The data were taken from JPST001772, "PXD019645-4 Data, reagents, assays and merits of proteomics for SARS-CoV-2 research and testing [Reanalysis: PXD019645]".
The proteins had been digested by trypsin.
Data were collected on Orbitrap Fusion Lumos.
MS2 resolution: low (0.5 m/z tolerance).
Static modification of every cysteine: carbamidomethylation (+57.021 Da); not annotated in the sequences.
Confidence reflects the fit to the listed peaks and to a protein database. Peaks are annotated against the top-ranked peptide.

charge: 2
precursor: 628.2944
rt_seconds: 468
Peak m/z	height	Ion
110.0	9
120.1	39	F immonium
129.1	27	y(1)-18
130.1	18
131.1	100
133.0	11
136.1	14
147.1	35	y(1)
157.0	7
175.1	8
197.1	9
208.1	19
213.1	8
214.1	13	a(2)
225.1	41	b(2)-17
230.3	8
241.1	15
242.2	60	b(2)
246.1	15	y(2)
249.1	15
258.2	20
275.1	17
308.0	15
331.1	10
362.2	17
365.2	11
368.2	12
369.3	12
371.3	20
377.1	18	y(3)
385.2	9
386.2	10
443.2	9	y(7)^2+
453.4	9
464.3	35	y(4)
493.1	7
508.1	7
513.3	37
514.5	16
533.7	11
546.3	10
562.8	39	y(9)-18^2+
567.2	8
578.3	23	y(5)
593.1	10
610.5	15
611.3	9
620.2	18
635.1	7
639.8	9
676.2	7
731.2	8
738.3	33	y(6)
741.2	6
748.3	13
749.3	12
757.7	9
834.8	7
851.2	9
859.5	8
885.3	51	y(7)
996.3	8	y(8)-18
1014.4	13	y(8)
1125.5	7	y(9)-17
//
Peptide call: LQEFCNSMVK
Estimated probability: 0.99
PTMs: only the fixed ones
Explained intensity: 42%
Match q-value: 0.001